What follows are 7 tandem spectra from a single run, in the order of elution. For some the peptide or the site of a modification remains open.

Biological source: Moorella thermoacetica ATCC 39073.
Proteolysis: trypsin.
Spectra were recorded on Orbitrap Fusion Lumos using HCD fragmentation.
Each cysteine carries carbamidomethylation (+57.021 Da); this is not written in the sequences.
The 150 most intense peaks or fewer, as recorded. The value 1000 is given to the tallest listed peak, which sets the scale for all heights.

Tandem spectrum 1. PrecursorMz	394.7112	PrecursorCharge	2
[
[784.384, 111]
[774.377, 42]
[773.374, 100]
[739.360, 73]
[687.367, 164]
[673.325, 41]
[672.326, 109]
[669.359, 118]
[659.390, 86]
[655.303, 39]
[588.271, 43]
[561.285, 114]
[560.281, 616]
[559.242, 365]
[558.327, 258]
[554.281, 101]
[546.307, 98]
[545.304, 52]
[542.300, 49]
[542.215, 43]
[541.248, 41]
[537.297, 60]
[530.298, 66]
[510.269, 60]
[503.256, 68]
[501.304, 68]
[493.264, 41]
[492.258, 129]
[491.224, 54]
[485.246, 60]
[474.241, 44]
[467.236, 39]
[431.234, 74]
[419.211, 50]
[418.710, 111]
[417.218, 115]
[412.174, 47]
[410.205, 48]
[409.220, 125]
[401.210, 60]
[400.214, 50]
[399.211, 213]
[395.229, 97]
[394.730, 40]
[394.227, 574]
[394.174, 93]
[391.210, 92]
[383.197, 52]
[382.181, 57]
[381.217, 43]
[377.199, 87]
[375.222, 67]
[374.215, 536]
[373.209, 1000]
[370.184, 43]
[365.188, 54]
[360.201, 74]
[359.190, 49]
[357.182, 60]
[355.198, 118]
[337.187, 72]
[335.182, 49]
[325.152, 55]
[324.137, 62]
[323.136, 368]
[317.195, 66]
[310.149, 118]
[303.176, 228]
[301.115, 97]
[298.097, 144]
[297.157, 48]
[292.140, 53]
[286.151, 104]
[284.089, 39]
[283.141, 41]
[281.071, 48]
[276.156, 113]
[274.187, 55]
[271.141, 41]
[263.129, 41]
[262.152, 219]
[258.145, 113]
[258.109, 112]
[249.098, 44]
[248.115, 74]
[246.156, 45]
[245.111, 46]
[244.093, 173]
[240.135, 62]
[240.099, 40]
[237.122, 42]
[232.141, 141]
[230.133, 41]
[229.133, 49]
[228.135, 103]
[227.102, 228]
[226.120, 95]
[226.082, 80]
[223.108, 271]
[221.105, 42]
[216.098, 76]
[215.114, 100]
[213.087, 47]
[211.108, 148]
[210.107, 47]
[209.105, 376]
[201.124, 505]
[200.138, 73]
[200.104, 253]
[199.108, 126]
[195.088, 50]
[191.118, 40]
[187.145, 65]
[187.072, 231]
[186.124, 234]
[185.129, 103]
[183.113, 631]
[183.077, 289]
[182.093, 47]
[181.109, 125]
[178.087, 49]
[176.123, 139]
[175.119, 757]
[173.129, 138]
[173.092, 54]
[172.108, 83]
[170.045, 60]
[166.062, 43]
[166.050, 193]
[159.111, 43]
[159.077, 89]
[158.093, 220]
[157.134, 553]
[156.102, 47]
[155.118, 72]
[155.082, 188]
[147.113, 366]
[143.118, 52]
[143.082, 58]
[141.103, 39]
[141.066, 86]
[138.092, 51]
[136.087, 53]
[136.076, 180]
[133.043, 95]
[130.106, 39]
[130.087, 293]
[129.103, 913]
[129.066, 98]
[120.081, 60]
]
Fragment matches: y1 (175.119), y2 (303.176), y3 (360.201), y4 (431.234), b3 (357.182), b5 (485.246), y1-NH3 (158.093), y2-NH3 (286.151), b2-H2O (183.077), b5-H2O (467.236), a2 (173.092), y1 isotope (176.123)
First choice: EARAGQR via the M+1 peak
Probability correct: 0.35

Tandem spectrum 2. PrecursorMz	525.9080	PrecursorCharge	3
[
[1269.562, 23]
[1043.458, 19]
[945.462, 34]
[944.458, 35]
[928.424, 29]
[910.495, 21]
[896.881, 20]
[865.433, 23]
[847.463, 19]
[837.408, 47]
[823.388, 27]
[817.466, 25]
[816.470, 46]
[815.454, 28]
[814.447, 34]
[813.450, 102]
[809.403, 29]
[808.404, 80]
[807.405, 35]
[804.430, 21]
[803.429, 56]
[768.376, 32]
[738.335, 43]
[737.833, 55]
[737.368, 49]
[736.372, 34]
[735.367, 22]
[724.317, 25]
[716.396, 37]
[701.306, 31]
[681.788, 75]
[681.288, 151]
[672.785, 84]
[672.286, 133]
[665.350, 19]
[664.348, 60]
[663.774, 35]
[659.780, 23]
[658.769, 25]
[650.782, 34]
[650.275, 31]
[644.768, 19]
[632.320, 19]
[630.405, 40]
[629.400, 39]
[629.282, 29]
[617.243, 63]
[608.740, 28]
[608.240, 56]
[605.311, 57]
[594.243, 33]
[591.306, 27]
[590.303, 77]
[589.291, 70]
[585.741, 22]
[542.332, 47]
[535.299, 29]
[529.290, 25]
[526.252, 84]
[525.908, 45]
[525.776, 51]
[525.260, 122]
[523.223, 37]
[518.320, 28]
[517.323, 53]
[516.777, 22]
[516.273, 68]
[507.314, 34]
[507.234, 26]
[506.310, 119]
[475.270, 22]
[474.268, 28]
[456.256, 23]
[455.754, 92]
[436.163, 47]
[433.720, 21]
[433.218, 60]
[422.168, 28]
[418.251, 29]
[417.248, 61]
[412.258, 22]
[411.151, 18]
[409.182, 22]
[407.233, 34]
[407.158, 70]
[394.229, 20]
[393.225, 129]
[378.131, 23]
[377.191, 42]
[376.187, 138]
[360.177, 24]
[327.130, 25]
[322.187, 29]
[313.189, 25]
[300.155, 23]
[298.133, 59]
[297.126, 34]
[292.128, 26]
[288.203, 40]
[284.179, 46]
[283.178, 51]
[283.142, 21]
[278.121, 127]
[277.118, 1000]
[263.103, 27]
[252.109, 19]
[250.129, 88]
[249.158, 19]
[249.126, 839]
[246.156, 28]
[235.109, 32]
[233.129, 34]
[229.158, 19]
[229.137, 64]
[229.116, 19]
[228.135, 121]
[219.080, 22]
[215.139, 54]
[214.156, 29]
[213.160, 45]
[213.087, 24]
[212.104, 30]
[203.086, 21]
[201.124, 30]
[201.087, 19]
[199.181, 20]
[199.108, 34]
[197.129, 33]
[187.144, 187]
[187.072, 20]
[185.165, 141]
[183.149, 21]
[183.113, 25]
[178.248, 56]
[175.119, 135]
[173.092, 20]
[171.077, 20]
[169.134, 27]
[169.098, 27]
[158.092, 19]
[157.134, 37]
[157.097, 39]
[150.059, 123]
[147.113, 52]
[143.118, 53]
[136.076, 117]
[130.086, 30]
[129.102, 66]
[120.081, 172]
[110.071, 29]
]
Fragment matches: y1 (147.113), y5 (542.332), y11 2+ (681.288), y12 2+ (737.833), b2 (215.139), y1-H2O (129.102), y1-NH3 (130.086), y11-H2O 2+ (672.286), b2-H2O (197.129), a2 (187.144), prec 3+ (525.908), immonium Y (136.076), y11-H2O 2+ isotope (672.785), y11 2+ isotope (681.788), y12 2+ isotope (738.335)
First choice: TIEQTMEYPGQIK with a calcium ion in place of two protons (+37.947 Da); the site is not settled
Probability correct: 0.25

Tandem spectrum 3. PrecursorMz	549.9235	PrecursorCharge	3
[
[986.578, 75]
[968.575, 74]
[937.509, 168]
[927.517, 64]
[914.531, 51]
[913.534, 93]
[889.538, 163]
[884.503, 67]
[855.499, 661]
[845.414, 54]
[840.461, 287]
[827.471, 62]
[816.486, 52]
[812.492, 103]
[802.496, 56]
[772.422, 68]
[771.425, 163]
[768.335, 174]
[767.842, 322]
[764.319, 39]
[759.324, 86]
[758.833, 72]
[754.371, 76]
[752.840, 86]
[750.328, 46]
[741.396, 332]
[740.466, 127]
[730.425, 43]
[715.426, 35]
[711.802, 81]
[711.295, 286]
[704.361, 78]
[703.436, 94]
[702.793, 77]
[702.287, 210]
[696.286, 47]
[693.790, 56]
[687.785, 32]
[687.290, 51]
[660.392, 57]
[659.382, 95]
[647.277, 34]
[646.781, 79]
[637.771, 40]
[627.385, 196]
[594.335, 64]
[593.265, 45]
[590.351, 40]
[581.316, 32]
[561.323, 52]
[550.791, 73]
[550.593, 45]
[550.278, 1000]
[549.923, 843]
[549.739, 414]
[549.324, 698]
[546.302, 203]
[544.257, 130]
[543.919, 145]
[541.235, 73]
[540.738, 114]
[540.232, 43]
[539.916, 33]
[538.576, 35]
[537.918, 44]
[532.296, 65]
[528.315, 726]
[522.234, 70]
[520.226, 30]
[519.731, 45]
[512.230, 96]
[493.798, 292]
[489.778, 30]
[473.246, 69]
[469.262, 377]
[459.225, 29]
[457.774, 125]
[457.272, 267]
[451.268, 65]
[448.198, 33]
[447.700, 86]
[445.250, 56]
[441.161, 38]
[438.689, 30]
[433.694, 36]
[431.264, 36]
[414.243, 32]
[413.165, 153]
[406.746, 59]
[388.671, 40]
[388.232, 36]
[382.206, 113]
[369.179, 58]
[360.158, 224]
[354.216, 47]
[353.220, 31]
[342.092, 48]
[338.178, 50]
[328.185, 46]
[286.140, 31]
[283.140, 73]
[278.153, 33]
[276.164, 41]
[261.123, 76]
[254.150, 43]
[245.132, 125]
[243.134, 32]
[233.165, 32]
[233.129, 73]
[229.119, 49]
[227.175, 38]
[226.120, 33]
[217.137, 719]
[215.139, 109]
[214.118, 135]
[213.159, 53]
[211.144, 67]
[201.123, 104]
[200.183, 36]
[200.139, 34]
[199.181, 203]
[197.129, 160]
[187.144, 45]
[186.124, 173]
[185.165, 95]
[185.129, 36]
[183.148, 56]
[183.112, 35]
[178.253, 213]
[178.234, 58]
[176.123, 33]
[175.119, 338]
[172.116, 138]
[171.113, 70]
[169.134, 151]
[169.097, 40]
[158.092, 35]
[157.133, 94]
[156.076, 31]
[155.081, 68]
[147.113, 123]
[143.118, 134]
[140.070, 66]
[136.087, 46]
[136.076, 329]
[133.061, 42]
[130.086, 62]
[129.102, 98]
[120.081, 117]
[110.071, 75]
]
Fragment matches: y1 (175.119), y2 (338.178), y3 (451.268), y6 (754.371), y11 2+ (646.781), y12 2+ (711.295), y13 2+ (767.842), y13 3+ (512.230), b2 (227.175), y1-NH3 (158.092), y6-NH3 2+ (369.179), y11-H2O 2+ (637.771), y12-H2O 2+ (702.287), y13-H2O 2+ (758.833), y13-NH3 2+ (759.324), a2 (199.181), prec-H2O 3+ (543.919), prec 3+ (549.923), immonium Y (136.076), y1 isotope (176.123), a2 isotope (200.183), prec-H2O 3+ isotope (544.257), y11 2+ isotope (647.277), y12-H2O 2+ isotope (702.793), y12 2+ isotope (711.802)
First choice: LLESNGIESSELYR with a calcium ion in place of two protons (+37.947 Da); the site is not settled
Probability correct: 0.90

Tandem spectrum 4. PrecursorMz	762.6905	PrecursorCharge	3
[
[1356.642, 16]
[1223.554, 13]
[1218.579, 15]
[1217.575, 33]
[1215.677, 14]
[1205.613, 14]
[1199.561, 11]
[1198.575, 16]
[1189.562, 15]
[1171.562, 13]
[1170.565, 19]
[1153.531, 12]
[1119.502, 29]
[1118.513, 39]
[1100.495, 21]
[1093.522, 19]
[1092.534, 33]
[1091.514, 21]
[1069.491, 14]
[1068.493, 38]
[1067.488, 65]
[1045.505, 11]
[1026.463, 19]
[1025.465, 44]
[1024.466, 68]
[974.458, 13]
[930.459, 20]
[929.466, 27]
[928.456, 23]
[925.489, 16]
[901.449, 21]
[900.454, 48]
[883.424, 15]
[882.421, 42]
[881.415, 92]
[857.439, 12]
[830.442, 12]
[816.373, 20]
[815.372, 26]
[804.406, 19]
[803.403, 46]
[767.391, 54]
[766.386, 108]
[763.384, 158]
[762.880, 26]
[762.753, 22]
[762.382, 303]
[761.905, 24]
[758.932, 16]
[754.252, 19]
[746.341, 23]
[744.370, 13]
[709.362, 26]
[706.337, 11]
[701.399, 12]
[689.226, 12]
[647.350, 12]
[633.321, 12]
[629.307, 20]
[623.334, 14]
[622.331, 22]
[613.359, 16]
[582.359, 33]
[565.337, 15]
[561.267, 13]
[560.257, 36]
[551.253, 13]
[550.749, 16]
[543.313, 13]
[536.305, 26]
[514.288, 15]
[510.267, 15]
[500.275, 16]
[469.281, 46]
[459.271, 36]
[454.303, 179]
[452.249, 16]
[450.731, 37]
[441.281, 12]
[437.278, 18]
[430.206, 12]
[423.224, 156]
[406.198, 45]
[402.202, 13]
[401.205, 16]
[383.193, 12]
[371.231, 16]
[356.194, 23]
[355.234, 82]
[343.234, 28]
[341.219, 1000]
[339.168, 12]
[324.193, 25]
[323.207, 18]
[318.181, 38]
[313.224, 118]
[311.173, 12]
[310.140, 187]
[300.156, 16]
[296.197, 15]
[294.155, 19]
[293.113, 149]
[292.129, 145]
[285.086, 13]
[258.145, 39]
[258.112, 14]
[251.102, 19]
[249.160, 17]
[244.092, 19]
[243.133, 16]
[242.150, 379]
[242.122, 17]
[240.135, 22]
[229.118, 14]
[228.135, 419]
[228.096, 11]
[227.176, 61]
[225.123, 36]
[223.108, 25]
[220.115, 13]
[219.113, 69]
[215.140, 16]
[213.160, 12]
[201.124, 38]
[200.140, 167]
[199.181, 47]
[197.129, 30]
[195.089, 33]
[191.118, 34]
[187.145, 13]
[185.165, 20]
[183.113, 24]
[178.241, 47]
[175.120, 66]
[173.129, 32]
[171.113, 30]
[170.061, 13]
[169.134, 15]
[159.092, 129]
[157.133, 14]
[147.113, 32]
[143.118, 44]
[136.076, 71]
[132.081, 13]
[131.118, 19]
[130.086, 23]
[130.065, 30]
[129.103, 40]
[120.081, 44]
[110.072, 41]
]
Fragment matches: y1 (175.120), y4 (459.271), y5 (622.331), y6 (709.362), y7 (766.386), y8 (881.415), y9 (1067.488), y18 2+ (1045.505), b2 (195.089), b3 (294.155), b5 (560.257), b6 (746.341), b8 (974.458), b10 (1118.513), b11 (1217.575), b10-H2O (1100.495), b10-H2O 2+ (550.749), b11-H2O (1199.561), immonium H (110.072), immonium Y (136.076), immonium W (159.092), b10-H2O 2+ isotope (551.253), y5 isotope (623.334), y7 isotope (767.391), y8 isotope (882.421), y8 2nd isotope (883.424), y9 isotope (1068.493), y9 2nd isotope (1069.491), b11 isotope (1218.579)
First choice: GHVHEWLDSGVWDGSYGNLR via the M+2 peak
Probability correct: 0.99
Bonds covered: 13 of 19

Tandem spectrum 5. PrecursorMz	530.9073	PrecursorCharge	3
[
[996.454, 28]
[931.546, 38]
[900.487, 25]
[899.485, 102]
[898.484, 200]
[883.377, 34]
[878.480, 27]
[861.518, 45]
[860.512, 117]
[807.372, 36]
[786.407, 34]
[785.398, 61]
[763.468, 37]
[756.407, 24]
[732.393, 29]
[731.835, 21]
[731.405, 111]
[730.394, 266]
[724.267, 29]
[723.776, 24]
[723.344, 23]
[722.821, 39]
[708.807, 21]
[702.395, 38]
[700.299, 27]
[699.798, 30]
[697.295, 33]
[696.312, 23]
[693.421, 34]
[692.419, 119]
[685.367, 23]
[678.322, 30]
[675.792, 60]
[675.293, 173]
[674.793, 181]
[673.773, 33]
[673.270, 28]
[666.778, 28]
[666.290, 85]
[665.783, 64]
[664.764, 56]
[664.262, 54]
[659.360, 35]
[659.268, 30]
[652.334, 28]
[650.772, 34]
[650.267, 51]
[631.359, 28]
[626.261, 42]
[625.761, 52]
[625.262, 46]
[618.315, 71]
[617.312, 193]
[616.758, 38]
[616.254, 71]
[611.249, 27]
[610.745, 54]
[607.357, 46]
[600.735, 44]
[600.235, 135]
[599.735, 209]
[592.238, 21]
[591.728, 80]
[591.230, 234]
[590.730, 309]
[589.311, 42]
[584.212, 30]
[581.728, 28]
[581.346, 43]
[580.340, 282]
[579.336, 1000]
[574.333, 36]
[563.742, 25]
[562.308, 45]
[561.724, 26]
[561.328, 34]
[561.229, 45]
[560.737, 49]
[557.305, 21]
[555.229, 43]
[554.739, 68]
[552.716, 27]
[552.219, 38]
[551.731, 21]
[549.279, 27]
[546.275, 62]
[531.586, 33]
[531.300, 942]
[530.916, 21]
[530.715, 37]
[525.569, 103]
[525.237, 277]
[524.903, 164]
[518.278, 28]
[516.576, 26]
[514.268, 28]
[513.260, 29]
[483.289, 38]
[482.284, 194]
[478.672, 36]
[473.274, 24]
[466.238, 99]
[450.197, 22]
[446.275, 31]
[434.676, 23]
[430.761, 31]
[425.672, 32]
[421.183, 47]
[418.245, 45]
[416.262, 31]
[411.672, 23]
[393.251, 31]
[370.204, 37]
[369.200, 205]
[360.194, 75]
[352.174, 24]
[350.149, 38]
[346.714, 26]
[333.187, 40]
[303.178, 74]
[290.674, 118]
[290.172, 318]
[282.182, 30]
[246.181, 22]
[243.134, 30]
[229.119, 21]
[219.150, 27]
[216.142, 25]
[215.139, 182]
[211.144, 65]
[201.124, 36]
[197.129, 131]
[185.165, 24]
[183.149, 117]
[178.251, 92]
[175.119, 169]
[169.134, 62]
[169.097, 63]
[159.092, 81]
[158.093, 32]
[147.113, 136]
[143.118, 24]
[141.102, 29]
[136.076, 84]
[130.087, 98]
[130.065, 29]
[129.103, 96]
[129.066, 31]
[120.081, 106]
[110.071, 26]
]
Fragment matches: none
First choice: no confident match

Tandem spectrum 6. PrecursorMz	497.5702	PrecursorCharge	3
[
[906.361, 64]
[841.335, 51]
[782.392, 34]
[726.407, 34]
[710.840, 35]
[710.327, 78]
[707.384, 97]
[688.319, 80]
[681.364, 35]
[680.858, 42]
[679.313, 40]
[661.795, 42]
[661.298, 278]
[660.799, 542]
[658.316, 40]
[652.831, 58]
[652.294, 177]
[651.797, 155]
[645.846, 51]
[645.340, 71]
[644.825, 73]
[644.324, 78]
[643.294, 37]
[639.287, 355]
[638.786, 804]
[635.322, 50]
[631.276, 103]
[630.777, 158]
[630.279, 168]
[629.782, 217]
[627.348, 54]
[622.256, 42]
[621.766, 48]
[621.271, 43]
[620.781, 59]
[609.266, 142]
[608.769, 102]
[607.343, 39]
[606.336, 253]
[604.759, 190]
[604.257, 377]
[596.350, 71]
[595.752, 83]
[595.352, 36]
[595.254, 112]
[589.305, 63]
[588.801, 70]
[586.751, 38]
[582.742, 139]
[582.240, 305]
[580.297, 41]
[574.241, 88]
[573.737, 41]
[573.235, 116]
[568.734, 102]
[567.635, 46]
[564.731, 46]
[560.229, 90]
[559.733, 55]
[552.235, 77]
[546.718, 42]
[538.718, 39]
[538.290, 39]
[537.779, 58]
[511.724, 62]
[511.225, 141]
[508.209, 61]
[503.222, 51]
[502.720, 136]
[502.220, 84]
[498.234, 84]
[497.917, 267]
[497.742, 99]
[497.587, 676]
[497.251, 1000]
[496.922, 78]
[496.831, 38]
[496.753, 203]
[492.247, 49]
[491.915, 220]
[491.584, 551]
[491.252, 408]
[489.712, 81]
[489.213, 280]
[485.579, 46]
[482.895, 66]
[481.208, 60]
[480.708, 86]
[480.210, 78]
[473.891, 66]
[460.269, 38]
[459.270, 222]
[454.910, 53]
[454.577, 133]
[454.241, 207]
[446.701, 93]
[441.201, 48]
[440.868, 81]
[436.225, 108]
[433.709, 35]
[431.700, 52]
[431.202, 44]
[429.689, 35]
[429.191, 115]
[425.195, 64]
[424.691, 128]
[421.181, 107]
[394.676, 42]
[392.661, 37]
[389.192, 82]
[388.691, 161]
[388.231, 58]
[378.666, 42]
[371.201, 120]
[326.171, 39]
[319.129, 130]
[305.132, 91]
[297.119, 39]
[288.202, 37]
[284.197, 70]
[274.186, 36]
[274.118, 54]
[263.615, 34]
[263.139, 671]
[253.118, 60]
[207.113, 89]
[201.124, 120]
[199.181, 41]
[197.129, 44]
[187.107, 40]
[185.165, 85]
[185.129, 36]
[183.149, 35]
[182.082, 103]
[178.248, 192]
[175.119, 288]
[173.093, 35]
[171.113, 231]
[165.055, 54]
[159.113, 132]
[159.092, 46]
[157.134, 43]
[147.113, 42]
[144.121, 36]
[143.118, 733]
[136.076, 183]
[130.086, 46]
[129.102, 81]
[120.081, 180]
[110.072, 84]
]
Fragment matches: y1 (175.119), y2 (274.186), y3 (388.231), y4 (459.270), y5 (606.336), y6 (707.384), y8 2+ (511.225), y9 2+ (568.734), y10 2+ (604.257), y11 2+ (660.799), y11 3+ (440.868), y12 2+ (710.327), y12 3+ (473.891), b2 (171.113), b3 (284.197), y3-NH3 (371.201), y8-H2O 2+ (502.220), y9-H2O 2+ (559.733), y9-NH3 2+ (560.229), y10-H2O 2+ (595.254), y11-H2O 2+ (651.797), a2 (143.118), immonium F (120.081), a2 isotope (144.121), y11 3+ isotope (441.201), y8 2+ isotope (511.724), y10-H2O 2+ isotope (595.752), y10 2+ isotope (604.759), y5 isotope (607.343), y11-H2O 2+ isotope (652.294), y11 2+ isotope (661.298), y11 2+ 2nd isotope (661.795)
First choice: AVIADEFTFANVR and a calcium ion in place of two protons (+37.947 Da), position not fixed by the fragments
Probability correct: 0.90

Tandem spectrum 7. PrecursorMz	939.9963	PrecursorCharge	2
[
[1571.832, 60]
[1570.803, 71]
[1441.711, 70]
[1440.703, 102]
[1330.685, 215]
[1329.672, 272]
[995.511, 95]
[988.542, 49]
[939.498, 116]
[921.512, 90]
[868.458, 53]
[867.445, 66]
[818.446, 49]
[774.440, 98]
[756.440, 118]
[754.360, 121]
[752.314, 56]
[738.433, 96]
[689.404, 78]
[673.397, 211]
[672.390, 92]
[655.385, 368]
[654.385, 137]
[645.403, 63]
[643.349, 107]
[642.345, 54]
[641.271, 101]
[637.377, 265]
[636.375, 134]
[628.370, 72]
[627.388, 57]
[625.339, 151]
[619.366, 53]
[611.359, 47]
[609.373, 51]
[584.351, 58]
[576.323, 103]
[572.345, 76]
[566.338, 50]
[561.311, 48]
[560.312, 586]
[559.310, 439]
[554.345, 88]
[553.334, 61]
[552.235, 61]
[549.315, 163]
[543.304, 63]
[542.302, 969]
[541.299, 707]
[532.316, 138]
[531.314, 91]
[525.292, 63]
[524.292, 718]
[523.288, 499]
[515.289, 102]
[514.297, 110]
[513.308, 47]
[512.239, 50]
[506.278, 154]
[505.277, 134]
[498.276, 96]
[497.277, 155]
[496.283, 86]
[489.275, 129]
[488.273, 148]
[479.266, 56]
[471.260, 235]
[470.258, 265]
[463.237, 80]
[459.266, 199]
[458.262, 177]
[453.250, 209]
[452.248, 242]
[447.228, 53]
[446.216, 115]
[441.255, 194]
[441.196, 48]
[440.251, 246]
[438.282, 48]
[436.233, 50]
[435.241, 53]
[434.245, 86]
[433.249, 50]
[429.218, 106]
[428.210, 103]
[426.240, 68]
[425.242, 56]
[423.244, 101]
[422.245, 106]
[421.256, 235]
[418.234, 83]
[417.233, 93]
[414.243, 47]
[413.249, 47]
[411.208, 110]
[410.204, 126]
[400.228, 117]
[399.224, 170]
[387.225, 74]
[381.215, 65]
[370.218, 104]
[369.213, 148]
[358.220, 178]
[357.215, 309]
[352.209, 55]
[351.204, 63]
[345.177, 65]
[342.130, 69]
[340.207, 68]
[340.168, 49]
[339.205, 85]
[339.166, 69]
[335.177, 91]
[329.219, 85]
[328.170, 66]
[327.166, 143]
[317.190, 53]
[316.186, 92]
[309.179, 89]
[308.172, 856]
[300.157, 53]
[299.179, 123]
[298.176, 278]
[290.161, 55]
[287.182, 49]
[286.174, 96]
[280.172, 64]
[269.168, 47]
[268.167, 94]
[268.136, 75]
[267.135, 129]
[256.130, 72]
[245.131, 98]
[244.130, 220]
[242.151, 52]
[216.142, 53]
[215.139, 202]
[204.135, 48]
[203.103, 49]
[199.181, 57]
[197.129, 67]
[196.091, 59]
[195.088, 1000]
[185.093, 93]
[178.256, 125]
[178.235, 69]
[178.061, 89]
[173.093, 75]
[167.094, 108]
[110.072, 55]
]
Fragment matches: y2 (204.135), y3 (335.177), y4 (463.237), y5 (576.323), y6 (689.404), y7 (818.446), y9 (988.542), y12 (1329.672), y14 (1570.803), b2 (195.088), b3 (308.172), b4 (421.256), b5 (549.315), y13-NH3 (1440.703), b3-H2O (290.161), a2 (167.094), prec 2+ (939.498), int VAE (300.157), int IQP (339.205), int PED (342.130), int PEDV (441.196), int PEDVA (512.239), immonium H (110.072), b2 isotope (196.091), y12 isotope (1330.685), y13-NH3 isotope (1441.711)
First choice: GHIIQPEDVAELLQMGK via the M+1 peak
Probability correct: 0.70
Close rivals: GHIIQPEDVAELIQMGK via the M+1 peak [0.25]